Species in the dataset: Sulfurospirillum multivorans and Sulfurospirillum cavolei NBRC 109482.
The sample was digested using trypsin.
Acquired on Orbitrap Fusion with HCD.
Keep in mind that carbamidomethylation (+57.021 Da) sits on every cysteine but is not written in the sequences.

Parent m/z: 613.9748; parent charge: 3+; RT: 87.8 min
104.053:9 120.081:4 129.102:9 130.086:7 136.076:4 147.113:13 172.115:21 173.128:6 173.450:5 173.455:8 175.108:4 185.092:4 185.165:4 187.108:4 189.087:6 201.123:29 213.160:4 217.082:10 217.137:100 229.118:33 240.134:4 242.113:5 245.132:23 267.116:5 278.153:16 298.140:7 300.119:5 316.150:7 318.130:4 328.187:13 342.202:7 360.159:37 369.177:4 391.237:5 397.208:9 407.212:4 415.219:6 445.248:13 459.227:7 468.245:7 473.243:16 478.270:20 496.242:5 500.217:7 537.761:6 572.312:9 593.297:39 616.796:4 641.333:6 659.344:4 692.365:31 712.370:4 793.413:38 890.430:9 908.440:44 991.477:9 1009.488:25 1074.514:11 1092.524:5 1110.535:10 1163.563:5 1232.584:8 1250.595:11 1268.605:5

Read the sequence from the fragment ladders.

The precursor at m/z 613.9748, charge 3+, has a neutral mass of 1838.903 Da.

y ions: C-terminus first, starting mass water plus a proton (19.018):
y1 147.113: +128.095 = K
y2 278.153: +131.040 = M
y3 391.237: +113.084 = L/I
y4 478.270: +87.033 = S
y5 593.297: +115.027 = D
y6 692.365: +99.068 = V
y7 793.413: +101.048 = T
y8 908.440: +115.027 = D
y9 1009.488: +101.048 = T
y10 1110.535: +101.047 = T
y12 1268.605: +158.070 = perhaps A + S, or G + T (order unknown)
MH+ minus the last y ion: 571.30 = residues not identified by this step

With a proton (1.007) as the starting point, the b ladder from the N-terminus reads:
b2 245.132: +244.125 = perhaps F + P, or L/I + M (order unknown)
b3 360.159: +115.027 = D
b4 473.243: +113.084 = L/I
b5 572.312: +99.069 = V
b6 659.344: +87.032 = S

Across the two ladders, b 659.344 to the complement of y 1110.535: 71.04 = A

That gives [244.125 Da]DLVSATTDTVDSLMK; these steps do not settle the rest. Leu and Ile weigh the same, so both are written L.

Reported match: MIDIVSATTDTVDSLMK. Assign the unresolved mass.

244.125 = MI (calculated 244.125)
The whole peptide comes to 1838.901 Da, against 1838.903 measured.

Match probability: 99%
Fragment assignments: 147.113 -> y1+ | 278.153 -> y2+ | 391.237 -> y3+ | 478.270 -> y4+ | 593.297 -> y5+ | 692.365 -> y6+ | 793.413 -> y7+ | 397.208 -> y7++ | 908.440 -> y8+ | 1009.488 -> y9+ | 1110.535 -> y10+ | 1268.605 -> y12+ | 245.132 -> b2+ | 360.159 -> b3+ | 473.243 -> b4+ | 572.312 -> b5+ | 659.344 -> b6+ | 129.102 -> y1-H2O+ | 130.086 -> y1-NH3+ | 890.430 -> y8-H2O+ | 991.477 -> y9-H2O+ | 496.242 -> y9-H2O++ | 1092.524 -> y10-H2O+ | 1163.563 -> y11-H2O+ | 1250.595 -> y12-H2O+ | 641.333 -> b6-H2O+ | 712.370 -> b7-H2O+ | 217.137 -> a2+ | 445.248 -> a4+ | 173.128 -> int. TV-CO | 185.165 -> int. IV-CO | 187.108 -> int. VS | 189.087 -> int. TD-CO | 201.123 -> int. TV | 213.160 -> int. IV | 217.082 -> int. TD | 229.118 -> int. ID | 298.140 -> int. DTV-H2O | 300.119 -> int. TTD-H2O | 316.150 -> int. DTV | 318.130 -> int. TTD | 328.187 -> int. DIV | 342.202 -> int. IDI | 415.219 -> int. DIVS | 104.053 -> Imm-M